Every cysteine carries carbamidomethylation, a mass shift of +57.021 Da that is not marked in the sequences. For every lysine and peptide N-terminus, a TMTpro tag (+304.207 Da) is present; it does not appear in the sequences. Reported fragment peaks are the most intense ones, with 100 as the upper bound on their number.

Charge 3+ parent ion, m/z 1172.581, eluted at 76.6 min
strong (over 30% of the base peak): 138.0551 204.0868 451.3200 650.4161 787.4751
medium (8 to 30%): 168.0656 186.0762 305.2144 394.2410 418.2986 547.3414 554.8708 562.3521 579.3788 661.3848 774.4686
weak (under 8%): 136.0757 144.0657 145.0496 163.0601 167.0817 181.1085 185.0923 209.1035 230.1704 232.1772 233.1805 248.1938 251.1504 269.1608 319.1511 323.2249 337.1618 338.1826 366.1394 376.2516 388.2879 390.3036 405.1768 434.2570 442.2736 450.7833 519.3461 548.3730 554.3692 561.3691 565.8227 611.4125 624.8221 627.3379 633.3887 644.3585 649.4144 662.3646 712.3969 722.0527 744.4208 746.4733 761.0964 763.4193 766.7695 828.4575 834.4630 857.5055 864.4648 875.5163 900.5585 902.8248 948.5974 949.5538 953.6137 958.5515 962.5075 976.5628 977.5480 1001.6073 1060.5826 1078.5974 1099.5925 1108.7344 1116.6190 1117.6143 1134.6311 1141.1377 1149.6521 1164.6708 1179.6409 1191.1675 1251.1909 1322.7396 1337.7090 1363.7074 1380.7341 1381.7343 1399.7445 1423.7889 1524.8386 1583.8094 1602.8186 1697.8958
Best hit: LEN(+1216.42)ITTGTYTIHAQK isolated at M+1 0.90
Elemental formula: C136[13C]14H246N24[15N]4O66 | Matched intensity: 81% | Protein: BOS complex subunit NOMO1 (Nomo1, Q6GQT9) | Residues: 359-373 | Precursor neutral mass: 3514.721 Da (M+1 peak) | Residues whose order the peaks leave open: G7-T8
Explained peaks:
ion	m/z
Y immonium	136.0757
ox HexNAc fragment	138.0551
ox HexNAc fragment	144.0657
ox HexNAc-2H2O	168.0656
internal HA-28	181.1085
ox HexNAc-H2O	186.0762
ox HexNAc	204.0868
internal HA	209.1035
internal IH	251.1504
whole tag	305.2144
internal HAQ	337.1618
ox HexHexNAc	366.1394
a1	390.3036
y4(2+)	394.2410
b1	418.2986
y5-17(2+)	442.2736
y5(2+)	450.7833
y1	451.3200
a2	519.3461
b2	547.3414
y2-18	561.3691
y2-17	562.3521
y2	579.3788
a3	633.3887
b3-17	644.3585
y3	650.4161
b3	661.3848
y10(2+)	712.3969
a4	746.4733
Y0(3+)	766.7695
b4	774.4686
y4	787.4751
Y1(3+)	834.4630
b5-18	857.5055
b5	875.5163
y5	900.5585
b6-18	958.5515
b6	976.5628
y6	1001.6073
b8-18	1116.6190
b8-17	1117.6143
b8	1134.6311
Y0(2+)	1149.6521
y7	1164.6708
Y1(2+)	1251.1909
y9	1322.7396
b10-18	1380.7341
b10-18 iso1	1381.7343
y10	1423.7889
y11	1524.8386

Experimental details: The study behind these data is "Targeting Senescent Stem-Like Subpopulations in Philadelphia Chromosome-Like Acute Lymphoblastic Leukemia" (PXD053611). This sample is of Mus musculus origin. The sample: run type: fraction series; material: leukemia cells from xenograft; health: CRLF2-rearranged Ph-like B-cell acute lymphoblastic leukemia; treatment: ruxolitinib in vivo; extract: TiO2 phosphopeptide enrichment; mixed channels: ruxolitinib 0, 3, 7, 28, 56 days in two xenograft models; fraction: 18. The protease used was trypsin. Fragmentation by HCD; spectra measured on Q Exactive HF.